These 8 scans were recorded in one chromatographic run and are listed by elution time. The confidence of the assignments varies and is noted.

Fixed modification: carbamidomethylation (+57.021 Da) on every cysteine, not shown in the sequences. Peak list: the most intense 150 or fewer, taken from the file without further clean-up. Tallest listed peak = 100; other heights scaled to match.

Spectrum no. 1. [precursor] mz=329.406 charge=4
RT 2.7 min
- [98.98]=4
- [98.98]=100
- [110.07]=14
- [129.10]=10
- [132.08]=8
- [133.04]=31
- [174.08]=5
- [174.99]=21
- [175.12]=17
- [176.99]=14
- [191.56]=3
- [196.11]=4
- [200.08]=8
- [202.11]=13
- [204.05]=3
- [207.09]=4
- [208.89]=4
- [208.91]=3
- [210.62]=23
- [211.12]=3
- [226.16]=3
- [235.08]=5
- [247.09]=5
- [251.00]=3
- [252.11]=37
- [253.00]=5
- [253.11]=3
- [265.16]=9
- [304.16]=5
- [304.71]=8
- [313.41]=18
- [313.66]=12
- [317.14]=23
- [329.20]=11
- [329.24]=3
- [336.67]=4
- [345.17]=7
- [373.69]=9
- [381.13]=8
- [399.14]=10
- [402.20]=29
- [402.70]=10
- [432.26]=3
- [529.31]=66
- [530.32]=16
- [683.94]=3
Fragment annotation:
175.12 → y1
304.16 → y2
432.26 → y3
529.31 → y4
265.16 → y4++
345.17 → y5++
373.69 → y6++
402.20 → y7++
252.11 → b2
399.14 → b3
200.08 → b3++
336.67 → y5-NH3++
235.08 → b2-NH3
381.13 → b3-H2O
191.56 → b3-NH3++
313.41 → parent-CH4SO++++
226.16 → int(PK)
110.07 → H immonium
133.04 → C(cam) immonium
253.11 → b2 isotope
313.66 → parent-CH4SO++++ isotope
402.70 → y7++ isotope
530.32 → y4 isotope
Peptide: HNM[Oxidation]LGGCPKER
Est. probability: 0.99
Modified residues: oxidation on M3 | Calculated monoisotopic mass: 1313.5969 Da | Explained intensity: 54% | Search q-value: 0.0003 | Observed mass: 1313.595 Da

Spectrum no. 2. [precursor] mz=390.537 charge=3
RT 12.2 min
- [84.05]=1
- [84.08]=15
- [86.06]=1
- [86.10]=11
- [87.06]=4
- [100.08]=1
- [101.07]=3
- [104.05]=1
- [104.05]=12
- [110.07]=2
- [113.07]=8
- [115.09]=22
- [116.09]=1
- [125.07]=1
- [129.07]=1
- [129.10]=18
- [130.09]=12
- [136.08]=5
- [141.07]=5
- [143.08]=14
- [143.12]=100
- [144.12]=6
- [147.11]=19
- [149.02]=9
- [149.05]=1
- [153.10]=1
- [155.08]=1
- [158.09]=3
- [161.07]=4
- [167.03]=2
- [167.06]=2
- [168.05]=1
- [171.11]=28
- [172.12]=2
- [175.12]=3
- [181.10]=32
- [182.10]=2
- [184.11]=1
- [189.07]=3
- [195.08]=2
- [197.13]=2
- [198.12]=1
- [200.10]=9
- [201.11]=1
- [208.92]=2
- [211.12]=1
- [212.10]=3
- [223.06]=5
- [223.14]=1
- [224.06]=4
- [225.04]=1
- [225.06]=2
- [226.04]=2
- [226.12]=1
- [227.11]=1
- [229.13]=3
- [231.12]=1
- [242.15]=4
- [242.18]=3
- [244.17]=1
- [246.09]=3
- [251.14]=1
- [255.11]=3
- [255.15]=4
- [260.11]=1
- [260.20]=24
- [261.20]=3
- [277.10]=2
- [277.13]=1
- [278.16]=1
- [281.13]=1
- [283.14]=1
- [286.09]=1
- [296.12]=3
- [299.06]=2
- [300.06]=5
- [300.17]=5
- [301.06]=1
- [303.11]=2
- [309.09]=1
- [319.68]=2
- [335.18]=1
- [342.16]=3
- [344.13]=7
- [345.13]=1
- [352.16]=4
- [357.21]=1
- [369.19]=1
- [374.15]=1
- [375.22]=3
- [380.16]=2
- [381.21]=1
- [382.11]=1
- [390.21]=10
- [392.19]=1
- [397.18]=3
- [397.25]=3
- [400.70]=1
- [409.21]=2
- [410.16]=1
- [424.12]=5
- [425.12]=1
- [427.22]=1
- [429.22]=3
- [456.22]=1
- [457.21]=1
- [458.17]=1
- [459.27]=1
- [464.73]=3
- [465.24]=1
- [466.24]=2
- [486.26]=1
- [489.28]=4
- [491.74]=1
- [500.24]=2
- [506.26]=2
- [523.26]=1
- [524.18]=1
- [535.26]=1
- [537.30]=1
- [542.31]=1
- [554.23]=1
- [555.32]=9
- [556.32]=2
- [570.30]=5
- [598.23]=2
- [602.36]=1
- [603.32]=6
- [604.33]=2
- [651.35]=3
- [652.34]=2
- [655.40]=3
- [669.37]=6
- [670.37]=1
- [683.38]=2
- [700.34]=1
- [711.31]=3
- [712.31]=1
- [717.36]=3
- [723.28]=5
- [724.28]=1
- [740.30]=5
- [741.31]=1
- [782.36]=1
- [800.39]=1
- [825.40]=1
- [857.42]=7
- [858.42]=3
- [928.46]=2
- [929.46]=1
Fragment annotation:
147.11 → y1
800.39 → y6
400.70 → y6++
857.42 → y7
429.22 → y7++
928.46 → y8
464.73 → y8++
242.15 → b2
129.10 → y1-H2O
130.09 → y1-NH3
392.19 → y6-NH3++
456.22 → y8-NH3++
101.07 → a1
84.05 → Q-NH3 immonium
84.08 → K-NH3 immonium
86.10 → L/I immonium
136.08 → Y immonium
465.24 → y8++ isotope
858.42 → y7 isotope
929.46 → y8 isotope
Peptide: QLAGQSFYQK
Est. probability: 0.80
Other candidates: another sequence or form [0.20]
Observed mass: 1168.589 Da

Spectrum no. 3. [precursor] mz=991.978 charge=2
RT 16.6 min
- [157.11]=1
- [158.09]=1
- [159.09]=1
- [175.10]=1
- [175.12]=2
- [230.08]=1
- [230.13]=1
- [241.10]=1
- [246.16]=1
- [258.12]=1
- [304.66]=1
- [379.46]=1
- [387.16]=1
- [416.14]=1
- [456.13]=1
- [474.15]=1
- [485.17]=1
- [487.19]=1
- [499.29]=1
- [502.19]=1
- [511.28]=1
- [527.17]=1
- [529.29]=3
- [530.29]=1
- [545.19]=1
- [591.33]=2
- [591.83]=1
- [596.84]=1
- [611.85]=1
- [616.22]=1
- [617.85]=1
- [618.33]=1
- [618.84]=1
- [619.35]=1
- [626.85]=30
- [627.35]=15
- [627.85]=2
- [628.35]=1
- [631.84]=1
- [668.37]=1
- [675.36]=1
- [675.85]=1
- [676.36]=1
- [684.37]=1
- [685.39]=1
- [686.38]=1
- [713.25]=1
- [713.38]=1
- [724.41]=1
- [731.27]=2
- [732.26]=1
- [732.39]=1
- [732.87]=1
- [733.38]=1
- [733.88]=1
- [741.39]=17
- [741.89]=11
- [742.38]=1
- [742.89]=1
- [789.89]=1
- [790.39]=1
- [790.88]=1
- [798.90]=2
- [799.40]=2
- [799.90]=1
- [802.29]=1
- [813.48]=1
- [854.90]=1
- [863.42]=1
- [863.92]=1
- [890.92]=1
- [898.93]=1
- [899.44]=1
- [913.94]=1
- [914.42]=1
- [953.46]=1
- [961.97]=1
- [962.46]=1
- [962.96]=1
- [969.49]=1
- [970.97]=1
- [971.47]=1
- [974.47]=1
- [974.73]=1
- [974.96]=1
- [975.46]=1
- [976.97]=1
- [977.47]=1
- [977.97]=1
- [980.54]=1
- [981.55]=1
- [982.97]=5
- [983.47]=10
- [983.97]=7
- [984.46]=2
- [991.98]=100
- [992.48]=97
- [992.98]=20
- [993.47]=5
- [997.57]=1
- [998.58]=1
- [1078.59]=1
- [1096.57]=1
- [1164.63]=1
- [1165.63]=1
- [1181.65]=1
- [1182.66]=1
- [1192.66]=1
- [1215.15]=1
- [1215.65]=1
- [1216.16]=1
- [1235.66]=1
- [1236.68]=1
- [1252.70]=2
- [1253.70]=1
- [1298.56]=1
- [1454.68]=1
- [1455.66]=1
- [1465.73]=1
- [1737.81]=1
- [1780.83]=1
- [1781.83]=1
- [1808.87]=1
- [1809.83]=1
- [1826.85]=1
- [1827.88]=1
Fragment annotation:
175.12 → y1
246.16 → y2
529.29 → y4
685.39 → y5
813.48 → y6
997.57 → y8
1181.65 → y10
591.33 → y10++
1252.70 → y11
626.85 → y11++
684.37 → y12++
741.39 → y14++
798.90 → y15++
863.42 → y16++
898.93 → y17++
258.12 → b2
387.16 → b3
502.19 → b4
731.27 → b7
802.29 → b8
1298.56 → b13
1454.68 → b14
1737.81 → b16
157.11 → y1-H2O
158.09 → y1-NH3
511.28 → y4-H2O
668.37 → y5-NH3
980.54 → y8-NH3
1164.63 → y10-NH3
1235.66 → y11-NH3
617.85 → y11-H2O++
618.33 → y11-NH3++
675.36 → y12-H2O++
732.39 → y14-H2O++
732.87 → y14-NH3++
789.89 → y15-H2O++
790.39 → y15-NH3++
854.90 → y16-NH3++
713.25 → b7-H2O
230.13 → a2
982.97 → parent-H2O++
983.47 → parent-NH3++
991.98 → parent++
230.08 → int(DGG)
159.09 → W immonium
530.29 → y4 isotope
591.83 → y10++ isotope
618.84 → y11-NH3++ isotope
627.35 → y11++ isotope
627.85 → y11++ 2nd isotope
628.35 → y11++ 3rd isotope
732.26 → b7 isotope
733.38 → y14-NH3++ isotope
733.88 → y14-NH3++ 2nd isotope
741.89 → y14++ isotope
742.38 → y14++ 2nd isotope
742.89 → y14++ 3rd isotope
799.40 → y15++ isotope
799.90 → y15++ 2nd isotope
863.92 → y16++ isotope
899.44 → y17++ isotope
981.55 → y8-NH3 isotope
983.97 → parent-NH3++ isotope
984.46 → parent-NH3++ 2nd isotope
992.48 → parent++ isotope
992.98 → parent++ 2nd isotope
993.47 → parent++ 3rd isotope
998.58 → y8 isotope
1165.63 → y10-NH3 isotope
1182.66 → y10 isotope
1253.70 → y11 isotope
Peptide: WAEDGGDAPSPSKRPWAR
Est. probability: 0.90
Modified residues: none | Calculated monoisotopic mass: 1981.9395 Da | Explained intensity: 94% | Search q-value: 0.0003 | Observed mass: 1981.941 Da

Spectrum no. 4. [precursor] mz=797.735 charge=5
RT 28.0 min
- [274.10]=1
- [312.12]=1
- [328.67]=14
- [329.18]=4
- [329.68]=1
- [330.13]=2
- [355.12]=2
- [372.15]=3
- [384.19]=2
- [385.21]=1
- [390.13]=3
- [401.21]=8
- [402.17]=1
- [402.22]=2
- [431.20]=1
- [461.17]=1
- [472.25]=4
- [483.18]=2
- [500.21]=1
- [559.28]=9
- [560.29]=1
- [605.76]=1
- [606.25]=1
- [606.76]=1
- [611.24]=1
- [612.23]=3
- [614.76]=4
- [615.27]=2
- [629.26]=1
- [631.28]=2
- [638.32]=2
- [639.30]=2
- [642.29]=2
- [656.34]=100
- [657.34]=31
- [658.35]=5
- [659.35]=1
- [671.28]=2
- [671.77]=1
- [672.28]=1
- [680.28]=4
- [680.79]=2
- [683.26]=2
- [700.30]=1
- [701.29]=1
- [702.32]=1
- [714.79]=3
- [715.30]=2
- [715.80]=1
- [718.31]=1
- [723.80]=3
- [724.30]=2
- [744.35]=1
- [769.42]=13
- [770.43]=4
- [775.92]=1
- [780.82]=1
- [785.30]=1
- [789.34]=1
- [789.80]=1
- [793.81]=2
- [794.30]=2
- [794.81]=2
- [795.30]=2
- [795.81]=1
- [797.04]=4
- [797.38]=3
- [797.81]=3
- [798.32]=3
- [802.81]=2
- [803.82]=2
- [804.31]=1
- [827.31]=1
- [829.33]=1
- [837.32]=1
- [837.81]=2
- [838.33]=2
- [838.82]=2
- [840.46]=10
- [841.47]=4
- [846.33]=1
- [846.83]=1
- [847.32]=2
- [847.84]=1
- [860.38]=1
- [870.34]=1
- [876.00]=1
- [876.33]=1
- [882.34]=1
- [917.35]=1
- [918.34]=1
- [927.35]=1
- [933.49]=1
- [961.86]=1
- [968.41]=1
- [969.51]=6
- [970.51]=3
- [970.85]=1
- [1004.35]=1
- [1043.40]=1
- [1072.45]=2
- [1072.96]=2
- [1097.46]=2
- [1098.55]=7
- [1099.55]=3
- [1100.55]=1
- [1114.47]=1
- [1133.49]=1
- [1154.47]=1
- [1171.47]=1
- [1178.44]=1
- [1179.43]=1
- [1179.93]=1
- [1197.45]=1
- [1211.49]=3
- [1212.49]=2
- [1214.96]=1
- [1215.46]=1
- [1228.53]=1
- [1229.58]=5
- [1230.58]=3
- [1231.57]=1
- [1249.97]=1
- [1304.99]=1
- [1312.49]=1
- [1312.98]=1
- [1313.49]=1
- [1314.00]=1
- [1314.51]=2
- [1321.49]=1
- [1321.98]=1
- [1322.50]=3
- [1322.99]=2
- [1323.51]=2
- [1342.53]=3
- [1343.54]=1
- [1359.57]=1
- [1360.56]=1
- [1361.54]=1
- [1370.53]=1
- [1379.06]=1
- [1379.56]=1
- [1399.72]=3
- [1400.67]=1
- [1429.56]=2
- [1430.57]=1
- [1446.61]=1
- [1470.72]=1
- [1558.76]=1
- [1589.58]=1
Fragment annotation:
401.21 → y3
472.25 → y4
559.28 → y5
656.34 → y6
328.67 → y6++
769.42 → y7
385.21 → y7++
840.46 → y8
969.51 → y9
1098.55 → y10
355.12 → b3
483.18 → b4
612.23 → b5
683.26 → b6
968.41 → b8
1097.46 → b9
1154.47 → b10
1211.49 → b11
606.25 → b11++
1342.53 → b12
671.77 → b12++
1429.56 → b13
1589.58 → b14
1370.53 → b27++
384.19 → y3-NH3
638.32 → y6-H2O
639.30 → y6-NH3
1379.06 → y27-NH3++
1197.45 → b23-H2O++
1304.99 → b26-H2O++
1361.54 → b27-H2O++
274.10 → int(SGE)
312.12 → int(EAE-H2O)
330.13 → int(EAE)
372.15 → int(ENQ)
329.18 → y6++ isotope
329.68 → y6++ 2nd isotope
402.22 → y3 isotope
560.29 → y5 isotope
606.76 → b11++ isotope
657.34 → y6 isotope
658.35 → y6 2nd isotope
659.35 → y6 3rd isotope
770.43 → y7 isotope
841.47 → y8 isotope
970.51 → y9 isotope
1099.55 → y10 isotope
1100.55 → y10 2nd isotope
1212.49 → b11 isotope
1343.54 → b12 isotope
1379.56 → y27-NH3++ isotope
1430.57 → b13 isotope
Peptide: [Gln->pyro-Glu]-QENQEAEREGGMSCSCSSGSGEASAGLM[Oxidation]EEALPSAPER
Est. probability: 0.80
Other candidates: [Gln->pyro-Glu]-QENQEAEREGGM[Oxidation]SCSCSSGSGEASAGLMEEALPSAPER [0.05]
The peaks do not settle the modification site.
Observed mass: 3983.639 Da

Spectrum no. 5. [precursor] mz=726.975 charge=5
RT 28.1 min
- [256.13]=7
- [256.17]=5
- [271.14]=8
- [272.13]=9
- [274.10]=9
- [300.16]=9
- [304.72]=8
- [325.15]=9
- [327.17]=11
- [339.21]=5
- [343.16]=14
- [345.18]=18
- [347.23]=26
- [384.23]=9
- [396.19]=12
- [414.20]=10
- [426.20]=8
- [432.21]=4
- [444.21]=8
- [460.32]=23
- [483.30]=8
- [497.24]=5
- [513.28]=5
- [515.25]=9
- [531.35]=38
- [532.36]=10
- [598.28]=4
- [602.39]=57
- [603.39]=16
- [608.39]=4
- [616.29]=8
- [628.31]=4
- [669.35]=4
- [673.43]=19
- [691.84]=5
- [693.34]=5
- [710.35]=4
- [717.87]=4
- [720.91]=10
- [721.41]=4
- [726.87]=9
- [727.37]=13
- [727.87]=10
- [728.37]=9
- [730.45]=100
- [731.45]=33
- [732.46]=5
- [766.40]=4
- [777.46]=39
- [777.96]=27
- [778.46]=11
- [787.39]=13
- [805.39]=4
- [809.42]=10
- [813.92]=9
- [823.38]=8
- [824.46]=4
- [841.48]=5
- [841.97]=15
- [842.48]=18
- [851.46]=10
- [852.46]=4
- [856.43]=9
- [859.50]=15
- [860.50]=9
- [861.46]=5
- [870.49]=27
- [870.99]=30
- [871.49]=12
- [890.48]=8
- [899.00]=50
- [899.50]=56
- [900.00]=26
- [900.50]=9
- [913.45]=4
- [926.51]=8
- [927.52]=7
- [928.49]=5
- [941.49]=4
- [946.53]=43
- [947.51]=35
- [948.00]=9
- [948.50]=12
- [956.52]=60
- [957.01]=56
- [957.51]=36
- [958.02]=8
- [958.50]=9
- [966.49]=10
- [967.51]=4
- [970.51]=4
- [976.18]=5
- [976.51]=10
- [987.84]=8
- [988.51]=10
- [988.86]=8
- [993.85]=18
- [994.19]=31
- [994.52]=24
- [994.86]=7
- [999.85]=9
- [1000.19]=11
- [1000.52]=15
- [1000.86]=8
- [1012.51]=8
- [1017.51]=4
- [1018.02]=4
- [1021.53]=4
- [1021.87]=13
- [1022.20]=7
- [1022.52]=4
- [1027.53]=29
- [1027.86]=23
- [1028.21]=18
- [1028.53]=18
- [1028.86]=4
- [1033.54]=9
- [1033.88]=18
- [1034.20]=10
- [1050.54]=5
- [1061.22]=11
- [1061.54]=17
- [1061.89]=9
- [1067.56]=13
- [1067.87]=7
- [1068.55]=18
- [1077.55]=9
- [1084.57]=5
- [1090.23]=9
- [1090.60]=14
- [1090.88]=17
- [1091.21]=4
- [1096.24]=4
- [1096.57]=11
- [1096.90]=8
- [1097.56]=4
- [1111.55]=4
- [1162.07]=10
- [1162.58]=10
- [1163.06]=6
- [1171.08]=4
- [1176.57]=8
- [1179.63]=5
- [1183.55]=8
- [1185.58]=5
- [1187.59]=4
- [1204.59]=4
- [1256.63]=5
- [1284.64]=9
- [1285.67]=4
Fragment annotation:
347.23 → y3
460.32 → y4
531.35 → y5
602.39 → y6
673.43 → y7
730.45 → y8
859.50 → y9
946.53 → y10
720.91 → y14++
777.46 → y15++
841.97 → y16++
870.49 → y17++
899.00 → y18++
956.52 → y19++
1077.55 → y22++
1179.63 → y24++
976.18 → y29+++
999.85 → y30+++
1033.54 → y31+++
1096.24 → y33+++
345.18 → b4
432.21 → b5
841.48 → y9-H2O
890.48 → y18-NH3++
947.51 → y19-H2O++
948.00 → y19-NH3++
1068.55 → y22-H2O++
1171.08 → y24-NH3++
327.17 → b4-H2O
414.20 → b5-H2O
515.25 → b6-H2O
616.29 → b7-H2O
1256.63 → b13-NH3
628.31 → b13-H2O++
787.39 → b17-H2O++
256.13 → int(ASP)
256.17 → int(AAL)
271.14 → int(GAAA)
274.10 → int(SEG)
300.16 → int(GEL)
339.21 → int(PLQ)
532.36 → y5 isotope
603.39 → y6 isotope
721.41 → y14++ isotope
731.45 → y8 isotope
732.46 → y8 2nd isotope
777.96 → y15++ isotope
778.46 → y15++ 2nd isotope
860.50 → y9 isotope
870.99 → y17++ isotope
871.49 → y17++ 2nd isotope
899.50 → y18++ isotope
900.00 → y18++ 2nd isotope
900.50 → y18++ 3rd isotope
948.50 → y19-NH3++ isotope
957.01 → y19++ isotope
957.51 → y19++ 2nd isotope
958.02 → y19++ 3rd isotope
976.51 → y29+++ isotope
1000.19 → y30+++ isotope
1000.52 → y30+++ 2nd isotope
1000.86 → y30+++ 3rd isotope
1033.88 → y31+++ isotope
1034.20 → y31+++ 2nd isotope
Peptide: ATATSTTASPLRDGFGGQDGGELRPLQSEGAAALVTK
Est. probability: 0.99
Modified residues: none | Calculated monoisotopic mass: 3629.8285 Da | Explained intensity: 61% | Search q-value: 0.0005 | Observed mass: 3629.839 Da

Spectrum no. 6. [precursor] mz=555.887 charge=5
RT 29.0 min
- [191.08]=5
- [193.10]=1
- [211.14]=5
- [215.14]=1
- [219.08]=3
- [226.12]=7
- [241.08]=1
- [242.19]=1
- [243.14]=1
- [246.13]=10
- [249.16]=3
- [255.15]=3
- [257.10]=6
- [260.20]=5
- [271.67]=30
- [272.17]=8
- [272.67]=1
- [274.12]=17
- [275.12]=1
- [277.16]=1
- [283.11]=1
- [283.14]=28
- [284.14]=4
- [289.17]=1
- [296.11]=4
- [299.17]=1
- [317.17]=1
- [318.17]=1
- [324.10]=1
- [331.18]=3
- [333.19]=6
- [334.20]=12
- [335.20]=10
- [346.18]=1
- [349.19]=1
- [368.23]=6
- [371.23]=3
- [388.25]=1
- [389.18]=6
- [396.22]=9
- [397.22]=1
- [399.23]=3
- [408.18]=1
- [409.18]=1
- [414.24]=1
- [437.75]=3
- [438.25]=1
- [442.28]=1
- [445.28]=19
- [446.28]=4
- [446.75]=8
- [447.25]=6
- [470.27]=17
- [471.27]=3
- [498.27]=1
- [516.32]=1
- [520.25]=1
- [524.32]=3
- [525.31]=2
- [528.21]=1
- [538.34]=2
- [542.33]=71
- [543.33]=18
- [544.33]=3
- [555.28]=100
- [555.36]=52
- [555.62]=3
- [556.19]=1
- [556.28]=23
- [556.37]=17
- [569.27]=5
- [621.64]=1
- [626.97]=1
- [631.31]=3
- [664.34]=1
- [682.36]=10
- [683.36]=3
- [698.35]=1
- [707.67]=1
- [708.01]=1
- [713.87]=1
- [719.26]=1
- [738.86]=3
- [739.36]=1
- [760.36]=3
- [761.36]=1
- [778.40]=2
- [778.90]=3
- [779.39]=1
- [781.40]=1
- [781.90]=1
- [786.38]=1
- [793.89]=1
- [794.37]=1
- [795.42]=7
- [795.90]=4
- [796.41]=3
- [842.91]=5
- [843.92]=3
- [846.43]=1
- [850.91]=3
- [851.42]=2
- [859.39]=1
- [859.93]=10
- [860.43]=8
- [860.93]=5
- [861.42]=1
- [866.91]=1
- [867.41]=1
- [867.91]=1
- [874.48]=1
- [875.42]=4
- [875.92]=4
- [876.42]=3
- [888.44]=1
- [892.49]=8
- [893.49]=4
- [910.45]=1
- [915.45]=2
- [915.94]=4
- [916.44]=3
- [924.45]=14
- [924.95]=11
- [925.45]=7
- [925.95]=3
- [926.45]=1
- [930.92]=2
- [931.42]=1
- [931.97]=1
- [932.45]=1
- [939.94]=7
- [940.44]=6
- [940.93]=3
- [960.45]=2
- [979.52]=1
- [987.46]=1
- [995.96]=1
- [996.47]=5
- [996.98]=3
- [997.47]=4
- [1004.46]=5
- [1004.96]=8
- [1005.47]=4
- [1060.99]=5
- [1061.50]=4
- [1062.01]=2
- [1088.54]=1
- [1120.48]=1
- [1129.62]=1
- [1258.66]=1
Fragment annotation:
260.20 → y2
388.25 → y3
445.28 → y4
542.33 → y5
271.67 → y5++
274.12 → b2
1120.48 → b9
793.89 → b13++
875.42 → b14++
931.97 → b15++
621.64 → b15+++
996.47 → b16++
707.67 → b17+++
242.19 → y2-H2O
371.23 → y3-NH3
525.31 → y5-NH3
866.91 → b14-NH3++
246.13 → a2
283.14 → int(PGQ)
389.18 → int(PQY)
396.22 → int(LPGQ)
631.31 → int(PQYLE)
760.36 → int(PQYLEE)
272.17 → y5++ isotope
272.67 → y5++ 2nd isotope
275.12 → b2 isotope
284.14 → int(PGQ) isotope
397.22 → int(LPGQ) isotope
446.28 → y4 isotope
543.33 → y5 isotope
761.36 → int(PQYLEE) isotope
867.41 → b14-NH3++ isotope
867.91 → b14-NH3++ 2nd isotope
875.92 → b14++ isotope
876.42 → b14++ 2nd isotope
996.98 → b16++ isotope
Peptide: LCYSSDHEKLKPQYLEELPGQLK
Est. probability: 0.90
Modified residues: only the fixed ones | Calculated monoisotopic mass: 2774.3949 Da | Explained intensity: 33% | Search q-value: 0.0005 | Observed mass: 2774.399 Da

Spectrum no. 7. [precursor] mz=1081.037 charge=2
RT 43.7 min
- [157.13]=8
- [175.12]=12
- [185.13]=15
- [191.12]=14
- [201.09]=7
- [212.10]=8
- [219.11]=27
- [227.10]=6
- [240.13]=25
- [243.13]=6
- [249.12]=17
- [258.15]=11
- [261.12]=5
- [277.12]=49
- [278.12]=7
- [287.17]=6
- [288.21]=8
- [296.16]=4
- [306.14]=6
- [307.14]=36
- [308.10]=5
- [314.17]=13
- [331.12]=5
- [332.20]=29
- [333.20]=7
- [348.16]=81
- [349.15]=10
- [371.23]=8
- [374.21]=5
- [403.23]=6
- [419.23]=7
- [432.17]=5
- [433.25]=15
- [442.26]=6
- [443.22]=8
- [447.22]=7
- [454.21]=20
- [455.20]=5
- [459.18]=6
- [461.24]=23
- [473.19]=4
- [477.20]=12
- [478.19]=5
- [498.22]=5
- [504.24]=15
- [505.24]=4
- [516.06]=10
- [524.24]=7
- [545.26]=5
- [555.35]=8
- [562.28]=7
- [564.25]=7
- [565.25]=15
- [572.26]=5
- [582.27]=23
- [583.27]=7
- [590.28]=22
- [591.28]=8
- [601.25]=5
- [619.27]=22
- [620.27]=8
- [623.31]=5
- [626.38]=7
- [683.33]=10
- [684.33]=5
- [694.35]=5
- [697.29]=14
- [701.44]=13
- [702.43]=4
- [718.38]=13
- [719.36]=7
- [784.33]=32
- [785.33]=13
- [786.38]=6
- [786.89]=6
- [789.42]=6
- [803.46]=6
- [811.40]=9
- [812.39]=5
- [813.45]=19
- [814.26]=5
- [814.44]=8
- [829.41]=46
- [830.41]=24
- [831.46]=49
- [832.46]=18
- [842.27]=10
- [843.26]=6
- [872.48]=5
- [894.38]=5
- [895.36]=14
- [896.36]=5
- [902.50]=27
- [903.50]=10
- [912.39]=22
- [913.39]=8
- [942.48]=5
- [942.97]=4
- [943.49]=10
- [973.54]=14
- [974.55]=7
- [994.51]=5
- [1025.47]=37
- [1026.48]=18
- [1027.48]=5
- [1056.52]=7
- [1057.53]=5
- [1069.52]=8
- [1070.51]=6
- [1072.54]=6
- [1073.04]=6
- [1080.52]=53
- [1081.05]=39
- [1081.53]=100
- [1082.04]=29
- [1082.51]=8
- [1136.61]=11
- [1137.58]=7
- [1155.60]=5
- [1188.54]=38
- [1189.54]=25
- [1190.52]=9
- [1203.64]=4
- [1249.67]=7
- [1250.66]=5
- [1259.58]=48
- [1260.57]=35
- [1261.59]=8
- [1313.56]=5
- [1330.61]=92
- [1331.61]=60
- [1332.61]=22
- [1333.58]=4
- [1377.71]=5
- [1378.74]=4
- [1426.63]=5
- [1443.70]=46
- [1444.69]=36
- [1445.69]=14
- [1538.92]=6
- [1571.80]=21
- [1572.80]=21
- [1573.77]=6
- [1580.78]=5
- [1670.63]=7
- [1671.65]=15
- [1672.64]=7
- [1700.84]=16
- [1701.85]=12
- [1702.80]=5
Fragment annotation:
307.14 → y2
454.21 → y3
582.27 → y4
697.29 → y5
784.33 → y6
912.39 → y7
1025.47 → y8
1188.54 → y9
1259.58 → y10
1330.61 → y11
1443.70 → y12
1571.80 → y13
1700.84 → y14
942.97 → y16++
277.12 → b2
348.16 → b3
461.24 → b4
590.28 → b5
718.38 → b6
831.46 → b7
902.50 → b8
973.54 → b9
1136.61 → b10
565.25 → y4-NH3
894.38 → y7-H2O
895.36 → y7-NH3
813.45 → b7-H2O
814.44 → b7-NH3
249.12 → a2
433.25 → a4
1072.54 → parent-NH3++
157.13 → int(AL-CO)
185.13 → int(AL)
240.13 → int(EK-H2O)
243.13 → int(LE)
258.15 → int(EK)
314.17 → int(EAL)
371.23 → int(LEK)
442.26 → int(ALEK)
443.22 → int(EALE)
459.18 → int(QSDQ)
478.19 → int(SDQF)
591.28 → b5 isotope
785.33 → y6 isotope
832.46 → b7 isotope
896.36 → y7-NH3 isotope
903.50 → b8 isotope
974.55 → b9 isotope
1026.48 → y8 isotope
1073.04 → parent-NH3++ isotope
1189.54 → y9 isotope
1260.57 → y10 isotope
1261.59 → y10 2nd isotope
1331.61 → y11 isotope
1332.61 → y11 2nd isotope
1444.69 → y12 isotope
1445.69 → y12 2nd isotope
1572.80 → y13 isotope
1701.85 → y14 isotope
Peptide: FEALEKIAAYLQSDQFCK
Est. probability: 0.99
Modified residues: only the fixed ones | Calculated monoisotopic mass: 2160.0561 Da | Explained intensity: 58% | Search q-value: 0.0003 | Observed mass: 2160.059 Da

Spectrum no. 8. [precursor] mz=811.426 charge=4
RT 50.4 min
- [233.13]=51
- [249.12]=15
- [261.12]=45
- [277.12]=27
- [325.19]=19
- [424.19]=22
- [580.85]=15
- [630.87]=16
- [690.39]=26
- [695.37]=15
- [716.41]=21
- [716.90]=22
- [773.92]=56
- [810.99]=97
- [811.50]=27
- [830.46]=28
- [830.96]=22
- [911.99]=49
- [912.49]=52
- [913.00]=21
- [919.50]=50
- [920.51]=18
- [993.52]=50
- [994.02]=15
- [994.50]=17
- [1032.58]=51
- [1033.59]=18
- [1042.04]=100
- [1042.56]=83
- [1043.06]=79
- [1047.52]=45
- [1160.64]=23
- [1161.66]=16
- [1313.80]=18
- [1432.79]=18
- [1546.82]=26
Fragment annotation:
690.39 → y6
919.50 → y8
1032.58 → y9
580.85 → y10++
716.41 → y13++
1546.82 → y14
773.92 → y14++
830.46 → y15++
911.99 → y16++
993.52 → y17++
1042.04 → y18++
277.12 → b2
1047.52 → b9
249.12 → a2
233.13 → int(PY-CO)
261.12 → int(PY)
424.19 → int(PYY)
716.90 → y13++ isotope
830.96 → y15++ isotope
912.49 → y16++ isotope
913.00 → y16++ 2nd isotope
920.51 → y8 isotope
994.02 → y17++ isotope
1033.59 → y9 isotope
Peptide: FELGLEFPNLPYYIDGDVKLTQSMAIIR
Est. probability: 0.90
Modified residues: none | Calculated monoisotopic mass: 3241.6733 Da | Explained intensity: 66% | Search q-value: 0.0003 | Observed mass: 3241.675 Da

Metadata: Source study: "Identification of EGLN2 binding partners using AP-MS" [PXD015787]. This one is from Homo sapiens. Conditions of this sample: material: cell lysate GST pull-down; extract: GST affinity purification, tryptic peptides. Proteolysis: trypsin. Fragmentation: HCD; instrument: Q Exactive.